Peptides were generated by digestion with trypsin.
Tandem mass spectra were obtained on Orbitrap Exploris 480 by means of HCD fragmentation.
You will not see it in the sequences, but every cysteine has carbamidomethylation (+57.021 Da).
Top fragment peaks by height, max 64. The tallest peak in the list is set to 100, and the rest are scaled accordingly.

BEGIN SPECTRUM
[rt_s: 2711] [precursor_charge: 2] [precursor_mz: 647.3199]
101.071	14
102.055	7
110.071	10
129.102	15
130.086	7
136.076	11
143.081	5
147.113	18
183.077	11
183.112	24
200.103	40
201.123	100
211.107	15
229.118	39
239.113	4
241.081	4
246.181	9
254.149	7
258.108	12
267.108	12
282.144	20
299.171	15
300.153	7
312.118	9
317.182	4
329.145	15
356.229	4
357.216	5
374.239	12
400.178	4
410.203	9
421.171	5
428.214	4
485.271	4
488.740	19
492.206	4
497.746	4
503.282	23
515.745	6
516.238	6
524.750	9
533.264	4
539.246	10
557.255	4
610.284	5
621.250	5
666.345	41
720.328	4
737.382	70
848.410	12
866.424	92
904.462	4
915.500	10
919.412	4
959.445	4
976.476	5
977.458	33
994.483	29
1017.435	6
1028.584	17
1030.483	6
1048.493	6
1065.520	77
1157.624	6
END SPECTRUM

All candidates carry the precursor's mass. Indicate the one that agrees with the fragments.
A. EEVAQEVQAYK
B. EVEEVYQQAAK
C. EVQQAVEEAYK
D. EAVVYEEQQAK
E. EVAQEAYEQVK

Which one? E, EVAQEAYEQVK.

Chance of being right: 99%
Fragment annotation:
- 101.07: imm Q
- 102.06: a1
- 129.10: y1-H2O
- 130.09: y1-NH3
- 136.08: imm Y
- 147.11: y1
- 200.10: internal AQ
- 201.12: a2
- 211.11: b2-H2O
- 229.12: b2
- 246.18: y2
- 258.11: internal QE
- 282.14: b3-H2O
- 299.17: internal VAQ
- 300.15: b3
- 329.15: internal AQE
- 356.23: y3-H2O
- 357.22: y3-NH3
- 374.24: y3
- 410.20: b4-H2O
- 421.17: internal YEQ
- 428.21: b4
- 485.27: y4-H2O
- 488.74: y8-H2O 2+
- 492.21: internal QEAY
- 497.75: y8 2+
- 503.28: y4
- 524.75: y9-NH3 2+
- 533.26: y9 2+
- 539.25: b5-H2O
- 557.26: b5
- 610.28: b6-H2O
- 666.35: y5
- 737.38: y6
- 848.41: y7-H2O
- 866.42: y7
- 976.48: y8-H2O
- 977.46: y8-NH3
- 994.48: y8
- 1048.49: y9-NH3
- 1065.52: y9